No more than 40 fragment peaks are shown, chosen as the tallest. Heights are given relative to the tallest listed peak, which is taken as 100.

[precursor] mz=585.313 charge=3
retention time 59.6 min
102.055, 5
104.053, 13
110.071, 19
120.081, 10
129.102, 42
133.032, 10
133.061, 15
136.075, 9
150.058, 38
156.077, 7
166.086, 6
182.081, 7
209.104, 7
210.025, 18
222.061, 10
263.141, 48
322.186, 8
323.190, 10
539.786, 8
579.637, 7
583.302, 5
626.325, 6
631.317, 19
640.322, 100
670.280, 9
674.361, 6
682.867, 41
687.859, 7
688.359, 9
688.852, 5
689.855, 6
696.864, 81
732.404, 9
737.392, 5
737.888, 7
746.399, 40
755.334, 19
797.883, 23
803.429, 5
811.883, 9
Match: LKELRDHADSNIVIM
Match confidence: probable
Competing matches: none in contention
Backbone bonds with an ion: 6 of 14
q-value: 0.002
Measured neutral mass: 1752.917 Da
Specificity: one end was not made by the enzyme
Marked peaks:
102.06: imm E
104.05: imm M
110.07: imm H
150.06: y1
209.10: int(HA)
263.14: y2
539.79: b9^2
579.64: prec-NH3^3
583.30: b10^2
631.32: b11-H2O^2
640.32: b11^2
687.86: b12-H2O^2
688.36: b12-H2O^2 iso1
696.86: b12^2
737.39: b13-H2O^2
737.89: b13-NH3^2
746.40: b13^2

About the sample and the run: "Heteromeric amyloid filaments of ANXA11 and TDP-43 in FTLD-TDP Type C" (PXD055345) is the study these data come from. Source species: Homo sapiens. Conditions of this sample: material: prefrontal cortex, sarkosyl-insoluble filament extract; clinical group: FTLD-TDP type C; extract: sarkosyl-insoluble, chymotrypsin digest; fraction: 3. enzyme=chymotrypsin. Which instrument and fragmentation? Q Exactive Plus and HCD.